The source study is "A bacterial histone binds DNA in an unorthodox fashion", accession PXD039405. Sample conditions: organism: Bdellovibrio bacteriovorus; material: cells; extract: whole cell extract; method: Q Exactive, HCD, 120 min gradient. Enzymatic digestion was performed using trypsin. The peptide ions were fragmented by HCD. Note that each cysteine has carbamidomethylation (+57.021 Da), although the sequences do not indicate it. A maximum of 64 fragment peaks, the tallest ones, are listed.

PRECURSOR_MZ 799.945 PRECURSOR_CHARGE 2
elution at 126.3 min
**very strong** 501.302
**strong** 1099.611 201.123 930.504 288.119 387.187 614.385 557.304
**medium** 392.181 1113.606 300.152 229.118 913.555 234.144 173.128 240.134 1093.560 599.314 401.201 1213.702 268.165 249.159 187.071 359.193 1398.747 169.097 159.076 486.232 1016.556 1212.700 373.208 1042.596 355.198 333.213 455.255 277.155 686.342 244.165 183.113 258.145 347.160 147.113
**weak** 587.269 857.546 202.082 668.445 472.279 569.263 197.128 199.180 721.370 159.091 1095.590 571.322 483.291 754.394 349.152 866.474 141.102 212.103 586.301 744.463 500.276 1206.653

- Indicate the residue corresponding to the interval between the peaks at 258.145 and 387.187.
  For a gap of 129.042, the match is glutamate (E), with residue mass 129.043.

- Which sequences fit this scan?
  VTGEIGEIWLPAVSK
Assignment confidence: 0.99

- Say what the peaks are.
  int. PA-CO at 141.10, y1 at 147.11, int. TG at 159.08, immonium W at 159.09, int. PA at 169.10, a2 at 173.13, b2-H2O at 183.11, int. GE at 187.07, b2 at 201.12, y2 at 234.14, b3-H2O at 240.13, b3 at 258.15, int. PAV at 268.17, int. TGE at 288.12, y3 at 333.21, int. PAVS at 355.20, a4 at 359.19, b4 at 387.19, int. TGEI at 401.20, a5 at 472.28, y5-H2O at 483.29, int. GEIW at 486.23, b5 at 500.28, y5 at 501.30, y6 at 614.39, b7 at 686.34, y8 at 913.56, y9 at 1042.60, y10 at 1099.61, y11 at 1212.70, y11 13C at 1213.70, y13 at 1398.75
Likely co-fragmented peptide: DIYLYPNVQFTPK (2+), giving b2 at 229.12, y2 at 244.17, b3 at 392.18, y8 at 930.50, y9 at 1093.56, y10 at 1206.65